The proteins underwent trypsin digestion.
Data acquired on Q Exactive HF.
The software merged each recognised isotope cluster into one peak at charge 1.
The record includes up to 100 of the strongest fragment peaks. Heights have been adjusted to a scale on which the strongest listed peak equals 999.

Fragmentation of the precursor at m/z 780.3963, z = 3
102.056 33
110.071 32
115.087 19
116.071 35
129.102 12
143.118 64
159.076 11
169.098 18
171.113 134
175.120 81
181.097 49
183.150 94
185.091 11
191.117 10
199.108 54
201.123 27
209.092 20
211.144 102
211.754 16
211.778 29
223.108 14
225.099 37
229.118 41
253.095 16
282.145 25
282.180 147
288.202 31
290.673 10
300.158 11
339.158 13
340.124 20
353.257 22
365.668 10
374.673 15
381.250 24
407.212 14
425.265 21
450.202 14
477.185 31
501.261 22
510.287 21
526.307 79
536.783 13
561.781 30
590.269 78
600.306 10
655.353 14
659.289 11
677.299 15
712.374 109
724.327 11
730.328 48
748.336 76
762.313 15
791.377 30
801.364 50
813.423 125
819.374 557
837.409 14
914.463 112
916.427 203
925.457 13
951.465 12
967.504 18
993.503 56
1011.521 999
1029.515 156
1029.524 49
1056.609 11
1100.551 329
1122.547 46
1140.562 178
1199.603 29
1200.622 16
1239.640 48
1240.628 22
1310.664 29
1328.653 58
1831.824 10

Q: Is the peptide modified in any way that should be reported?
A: No, there is none to report.

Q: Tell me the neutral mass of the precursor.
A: 2338.167 Da [(m/z − 1.00728) × 3].

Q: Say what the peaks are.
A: 175.120 (y1), 288.202 (y2), 425.265 (y3), 526.307 (y4), 655.353 (y5), 712.374 (y6), 813.423 (y7), 407.212 (y7++), 914.463 (y8), 1011.521 (y9), 1140.562 (y10), 1239.640 (y11), 1310.664 (y12), 225.099 (b2), 340.124 (b3), 477.185 (b4), 590.269 (b5), 677.299 (b6), 339.158 (b6++), 748.336 (b7), 374.673 (b7++), 819.374 (b8), 916.427 (b9), 1029.515 (b10), 1100.551 (b11), 1199.603 (b12), 600.306 (b12++), 1328.653 (b13), 993.503 (y9-H2O), 1122.547 (y10-H2O), 561.781 (y10-H2O++), 659.289 (b6-H2O), 730.328 (b7-H2O), 365.668 (b7-H2O++), 801.364 (b8-H2O), 791.377 (a8), 143.118 (AV-CO internal), 159.076 (SA internal), 169.098 (AP internal), 171.113 (AV internal), 181.097 (PT-H2O internal), 183.150 (PL-CO internal), 199.108 (PT internal), 201.123 (LS internal), 211.144 (PL internal), 229.118 (VE internal), 253.095 (HD internal), 282.180 (APL internal), 381.250 (PLAV internal), 102.056 (Imm-E), 110.071 (Imm-H)

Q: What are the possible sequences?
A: SHDHLSAAPLAVEPTTGETHLR (confident)

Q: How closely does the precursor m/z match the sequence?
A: Calculation gives m/z 780.3961, hence an error of +0.2 ppm.